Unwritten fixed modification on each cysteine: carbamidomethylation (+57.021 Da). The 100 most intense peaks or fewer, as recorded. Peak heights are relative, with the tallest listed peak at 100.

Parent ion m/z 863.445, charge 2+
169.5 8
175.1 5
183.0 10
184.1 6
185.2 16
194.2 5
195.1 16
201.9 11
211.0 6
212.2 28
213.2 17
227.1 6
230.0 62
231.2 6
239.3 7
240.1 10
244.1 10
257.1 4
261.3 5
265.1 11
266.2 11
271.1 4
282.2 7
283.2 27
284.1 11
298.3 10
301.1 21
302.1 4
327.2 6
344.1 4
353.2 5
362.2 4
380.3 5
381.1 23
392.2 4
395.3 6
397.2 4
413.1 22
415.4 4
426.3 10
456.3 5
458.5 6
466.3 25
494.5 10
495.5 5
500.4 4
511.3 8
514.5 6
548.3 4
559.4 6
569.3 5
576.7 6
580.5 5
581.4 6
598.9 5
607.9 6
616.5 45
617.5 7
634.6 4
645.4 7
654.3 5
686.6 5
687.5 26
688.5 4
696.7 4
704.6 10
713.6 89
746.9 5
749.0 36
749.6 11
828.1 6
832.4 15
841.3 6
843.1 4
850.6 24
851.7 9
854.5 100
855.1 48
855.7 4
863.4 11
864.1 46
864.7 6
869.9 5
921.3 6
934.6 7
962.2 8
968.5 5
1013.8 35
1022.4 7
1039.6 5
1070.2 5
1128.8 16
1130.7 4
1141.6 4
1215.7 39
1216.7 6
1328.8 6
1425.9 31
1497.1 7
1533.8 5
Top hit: QTAPLSDYYAGTGLLR - confident, 99%
Mods: none
Chemical formula: C77H120N20O25
Calculated monoisotopic mass: 1724.8733 Da
Protein match: Adenylate kinase (adk, A9W4R9)
Assigned peaks: 175.1 -> y1, 212.2 -> b2-H2O, 230.0 -> b2, 283.2 -> b3-H2O, 301.1 -> b3, 380.3 -> b4-H2O, 381.1 -> b4-NH3, 458.5 -> y4, 494.5 -> b5-NH3, 511.3 -> b5, 559.4 -> y5, 580.5 -> b6-H2O, 581.4 -> b6-NH3, 616.5 -> y6, 617.5 -> y6 M+1, 687.5 -> y7, 688.5 -> y7 M+1, 704.6 -> y13-H2O²⁺, 713.6 -> b7 or y13²⁺, 749.0 -> y14²⁺, 850.6 -> y8, 851.7 -> y8 M+1, 854.5 -> p-H2O²⁺, 1013.8 -> y9, 1022.4 -> b9-NH3, 1039.6 -> b9, 1128.8 -> y10, 1215.7 -> y11, 1216.7 -> y11 M+1, 1328.8 -> y12, 1425.9 -> y13, 1533.8 -> b15-H2O

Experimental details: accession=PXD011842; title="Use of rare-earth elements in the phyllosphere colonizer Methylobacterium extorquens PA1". Sample origin: Methylorubrum extorquens PA1. The sample: strain: PA1; material: bacterial cells. Protease for the digest: trypsin. Data were collected with HCD fragmentation on Orbitrap Fusion. Fragment tolerance: 0.5 m/z.